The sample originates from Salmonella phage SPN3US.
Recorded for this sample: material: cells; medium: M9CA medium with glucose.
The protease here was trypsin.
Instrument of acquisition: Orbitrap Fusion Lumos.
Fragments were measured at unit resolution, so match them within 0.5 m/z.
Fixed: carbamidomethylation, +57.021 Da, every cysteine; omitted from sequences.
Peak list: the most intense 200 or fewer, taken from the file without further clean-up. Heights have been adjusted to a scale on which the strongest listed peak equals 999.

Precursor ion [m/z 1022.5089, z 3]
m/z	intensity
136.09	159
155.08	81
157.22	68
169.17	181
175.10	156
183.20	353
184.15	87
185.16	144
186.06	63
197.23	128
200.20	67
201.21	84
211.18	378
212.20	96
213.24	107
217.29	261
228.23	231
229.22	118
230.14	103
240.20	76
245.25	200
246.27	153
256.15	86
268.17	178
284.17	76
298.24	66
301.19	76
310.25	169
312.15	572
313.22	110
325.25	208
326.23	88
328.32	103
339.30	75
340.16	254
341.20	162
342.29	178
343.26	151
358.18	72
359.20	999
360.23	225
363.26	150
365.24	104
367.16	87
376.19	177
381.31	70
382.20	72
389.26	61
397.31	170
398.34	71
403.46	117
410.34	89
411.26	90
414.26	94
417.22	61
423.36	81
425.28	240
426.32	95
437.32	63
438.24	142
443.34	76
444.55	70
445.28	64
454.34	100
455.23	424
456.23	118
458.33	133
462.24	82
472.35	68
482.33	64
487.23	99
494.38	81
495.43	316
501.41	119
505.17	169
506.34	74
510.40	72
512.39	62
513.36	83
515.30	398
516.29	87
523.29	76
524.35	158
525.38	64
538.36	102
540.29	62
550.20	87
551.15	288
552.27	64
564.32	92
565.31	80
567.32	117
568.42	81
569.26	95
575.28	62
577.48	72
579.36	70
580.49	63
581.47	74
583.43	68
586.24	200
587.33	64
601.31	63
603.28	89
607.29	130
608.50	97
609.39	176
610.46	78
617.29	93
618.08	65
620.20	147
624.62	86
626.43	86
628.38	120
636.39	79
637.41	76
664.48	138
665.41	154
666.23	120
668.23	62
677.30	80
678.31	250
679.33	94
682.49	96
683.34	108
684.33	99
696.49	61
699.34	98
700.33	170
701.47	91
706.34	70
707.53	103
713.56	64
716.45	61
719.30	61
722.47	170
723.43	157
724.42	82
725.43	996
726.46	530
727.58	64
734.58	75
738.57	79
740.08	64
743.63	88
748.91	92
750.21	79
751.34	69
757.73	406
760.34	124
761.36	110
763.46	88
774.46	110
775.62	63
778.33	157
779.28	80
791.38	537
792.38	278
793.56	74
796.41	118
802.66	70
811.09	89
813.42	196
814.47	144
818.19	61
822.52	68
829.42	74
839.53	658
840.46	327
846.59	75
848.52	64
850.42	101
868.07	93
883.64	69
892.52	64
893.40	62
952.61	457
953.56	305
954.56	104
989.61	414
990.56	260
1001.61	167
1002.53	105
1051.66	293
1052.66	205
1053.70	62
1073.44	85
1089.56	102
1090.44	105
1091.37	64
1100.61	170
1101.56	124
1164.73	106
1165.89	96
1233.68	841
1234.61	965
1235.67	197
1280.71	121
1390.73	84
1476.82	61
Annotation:
ion	m/z
y1 +R	175.10
y3 +PS	359.20
y4 +V	458.33
y5 +G	515.30
y6 +L	628.38
y7 +P	725.43
y8 +N	839.53
y9 +L	952.61
y10 +V	1051.66
y11 +I	1164.73
y14 2+ +PVD	738.57
y27 2+	1476.82
b2 +IN	228.23
b3 +P	325.25
b4 +I	438.24
b5 +E	567.32
b7 +DM	813.42
b9 +PY	1073.44
b8-H2O	892.52
a2	200.20
a4	410.34
imm. Y	136.09
y3 isotope	360.23
y5 isotope	516.29
y7 isotope	726.46
y8 isotope	840.46
y9 isotope	953.56
y10 isotope	1052.66
y11 isotope	1165.89
Leading candidate: INPIEDMPYDEN[+0.9840]GTPVDIVLNPLGVPSR (0.85); else INPIEDMPYDENGTPVDIVLN[+0.9840]PLGVPSR (0.05)
The fragments leave the site open.
Chemical formula: C135H213N33O46S | Monoisotopic mass: 3064.5063 Da | Error: -0.5 ppm | Bonds covered: 18 of 27 | Neutral mass: 3064.505 Da | Order not fixed by the main ion series: D6-M7, P8-Y9, D10-T14, P15-D17, P26-S27